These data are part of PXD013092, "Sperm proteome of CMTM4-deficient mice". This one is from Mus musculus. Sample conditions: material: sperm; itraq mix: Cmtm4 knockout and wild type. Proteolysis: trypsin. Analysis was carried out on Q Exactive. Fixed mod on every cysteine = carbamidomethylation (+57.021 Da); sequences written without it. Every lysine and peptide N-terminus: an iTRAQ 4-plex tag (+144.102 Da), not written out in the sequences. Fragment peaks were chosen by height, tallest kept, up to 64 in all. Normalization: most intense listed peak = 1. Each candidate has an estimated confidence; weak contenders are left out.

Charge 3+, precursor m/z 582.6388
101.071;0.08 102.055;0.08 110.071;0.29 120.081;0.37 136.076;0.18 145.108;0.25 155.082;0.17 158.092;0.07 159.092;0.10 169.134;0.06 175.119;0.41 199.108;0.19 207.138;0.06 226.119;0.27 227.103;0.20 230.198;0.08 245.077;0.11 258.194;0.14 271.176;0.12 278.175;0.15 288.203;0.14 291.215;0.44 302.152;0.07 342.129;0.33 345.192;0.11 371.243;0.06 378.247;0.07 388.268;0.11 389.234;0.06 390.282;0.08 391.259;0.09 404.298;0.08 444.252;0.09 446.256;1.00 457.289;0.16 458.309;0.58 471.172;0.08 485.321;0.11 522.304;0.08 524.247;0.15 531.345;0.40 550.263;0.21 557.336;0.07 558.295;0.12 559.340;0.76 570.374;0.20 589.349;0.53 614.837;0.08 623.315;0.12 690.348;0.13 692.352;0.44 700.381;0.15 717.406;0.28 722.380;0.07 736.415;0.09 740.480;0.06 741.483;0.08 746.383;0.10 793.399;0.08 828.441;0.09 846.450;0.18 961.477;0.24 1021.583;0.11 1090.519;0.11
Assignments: 101.071 (Q immonium), 102.055 (E immonium), 145.108 (intact tag), 158.092 (y1-NH3), 175.119 (y1), 199.108 (internal PE-CO), 227.103 (internal PE), 230.198 (a1), 245.077 (internal ED), 258.194 (b1), 271.176 (y2-NH3), 288.203 (y2), 302.152 (internal MGI), 342.129 (internal PED), 389.234 (b2), 446.256 (b3), 458.309 (y4), 471.172 (internal PEDE), 531.345 (a4), 559.340 (b4), 589.349 (y5), 700.381 (y6-NH3), 717.406 (y6), 828.441 (y7-H2O), 846.450 (y7), 961.477 (y8), 1090.519 (y9)
Plausible peptides:
1. IMGIPEDEQMGLLR (99%)
Elemental formula: C72[13C]3H128N19[15N]O23S2; Monoisotopic mass: 1744.8974 Da; Share of listed intensity explained: 56%; Cleavages seen: 12 of 13; Taxon: Mus musculus; Order not shown by the fragments: G11-L12